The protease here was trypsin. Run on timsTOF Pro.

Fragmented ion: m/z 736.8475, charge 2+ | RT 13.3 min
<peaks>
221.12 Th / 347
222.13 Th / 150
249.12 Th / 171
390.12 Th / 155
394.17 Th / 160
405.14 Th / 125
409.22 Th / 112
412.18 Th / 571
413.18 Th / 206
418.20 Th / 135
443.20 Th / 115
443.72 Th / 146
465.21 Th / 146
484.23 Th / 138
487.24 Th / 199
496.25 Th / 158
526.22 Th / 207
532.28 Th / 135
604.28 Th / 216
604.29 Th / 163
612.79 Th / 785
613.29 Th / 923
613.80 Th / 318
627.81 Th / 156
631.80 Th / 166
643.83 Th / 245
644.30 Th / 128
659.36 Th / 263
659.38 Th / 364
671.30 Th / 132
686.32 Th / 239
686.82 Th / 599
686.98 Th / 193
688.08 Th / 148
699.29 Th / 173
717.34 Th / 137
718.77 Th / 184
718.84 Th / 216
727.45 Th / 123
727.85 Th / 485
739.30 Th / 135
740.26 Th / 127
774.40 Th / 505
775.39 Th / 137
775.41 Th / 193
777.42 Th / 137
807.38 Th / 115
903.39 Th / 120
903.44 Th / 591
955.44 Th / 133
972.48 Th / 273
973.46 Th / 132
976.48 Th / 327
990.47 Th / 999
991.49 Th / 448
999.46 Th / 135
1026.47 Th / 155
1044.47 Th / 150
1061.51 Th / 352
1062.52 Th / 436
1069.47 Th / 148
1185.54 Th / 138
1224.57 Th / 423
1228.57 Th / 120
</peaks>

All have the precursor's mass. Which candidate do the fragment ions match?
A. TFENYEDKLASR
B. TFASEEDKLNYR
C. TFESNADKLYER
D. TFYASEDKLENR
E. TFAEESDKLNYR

Choice D, TFYASEDKLENR.

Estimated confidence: firm, 99%
Peaks accounted for: 418.20: y3; 659.38: y5; 774.40: y6; 903.44: y7; 990.47: y8; 1061.51: y9; 1224.57: y10; 612.79: y10 2+; 686.32: y11 2+; 249.12: b2; 412.18: b3; 699.29: b6; 443.72: y7-NH3 2+; 972.48: y8-H2O; 973.46: y8-NH3; 487.24: y8-NH3 2+; 1044.47: y9-NH3; 604.29: y10-NH3 2+; 394.17: b3-H2O; 465.21: b4-H2O; 221.12: a2; 671.30: a6; 727.85: parent-H2O 2+; 613.29: y10 2+ M+1; 1062.52: y9 M+1